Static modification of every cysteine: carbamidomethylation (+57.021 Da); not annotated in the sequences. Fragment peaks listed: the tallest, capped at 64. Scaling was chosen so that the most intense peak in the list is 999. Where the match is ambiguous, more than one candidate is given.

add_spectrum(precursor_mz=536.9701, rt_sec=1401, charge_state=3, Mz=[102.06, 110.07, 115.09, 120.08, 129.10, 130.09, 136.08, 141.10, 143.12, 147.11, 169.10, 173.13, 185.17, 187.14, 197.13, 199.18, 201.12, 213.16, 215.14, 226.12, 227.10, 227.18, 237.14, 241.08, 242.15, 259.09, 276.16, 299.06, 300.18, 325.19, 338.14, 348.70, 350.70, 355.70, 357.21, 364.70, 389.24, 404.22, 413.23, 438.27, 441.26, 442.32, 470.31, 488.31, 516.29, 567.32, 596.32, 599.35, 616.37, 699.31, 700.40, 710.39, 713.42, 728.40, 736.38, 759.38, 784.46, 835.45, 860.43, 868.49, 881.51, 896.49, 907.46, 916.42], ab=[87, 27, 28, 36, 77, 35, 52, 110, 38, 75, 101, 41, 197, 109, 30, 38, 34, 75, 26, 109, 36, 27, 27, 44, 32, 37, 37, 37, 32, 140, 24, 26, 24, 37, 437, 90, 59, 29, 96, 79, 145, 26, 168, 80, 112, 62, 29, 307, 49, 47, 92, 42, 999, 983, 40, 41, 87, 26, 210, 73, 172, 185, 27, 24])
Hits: {"TRVIEEPAPQVIEK": 0.99}
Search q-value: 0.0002
Measured neutral mass: 1607.888 Da
Stretches of unproven order: T1-I4
Marked peaks: {"147.11": "y1", "276.16": "y2", "389.24": "y3", "488.31": "y4", "616.37": "y5", "713.42": "y6", "357.21": "y6++", "784.46": "y7", "881.51": "y8", "441.26": "y8++", "470.31": "b4", "599.35": "b5", "300.18": "b5++", "728.40": "b6", "364.70": "b6++", "413.23": "b7++", "896.49": "b8", "129.10": "y1-H2O", "130.09": "y1-NH3", "348.70": "y6-NH3++", "710.39": "b6-H2O", "355.70": "b6-H2O++", "404.22": "b7-H2O++", "442.32": "a4", "700.40": "a6", "868.49": "a8", "141.10": "internal-PA-CO", "169.10": "internal-PA", "185.17": "internal-VI-CO", "213.16": "internal-VI", "226.12": "internal-PQ", "227.10": "internal-EP", "241.08": "internal-EE-H2O", "259.09": "internal-EE", "325.19": "internal-PQV", "438.27": "internal-PQVI", "567.32": "internal-PQVIE", "102.06": "imm(E)"}

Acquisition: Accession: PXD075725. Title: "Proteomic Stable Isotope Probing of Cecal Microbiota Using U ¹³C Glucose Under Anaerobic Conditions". Sample details: organism: mouse cecal microbiota; treatment: 100% U-13C glucose labelling; medium: deoxygenated M9 medium with 0.3 g/L sodium thioglycolate; setting: anaerobic incubation. The protein sample was treated with trypsin for digestion. Precursors were fragmented using HCD; instrument: Orbitrap Fusion Lumos.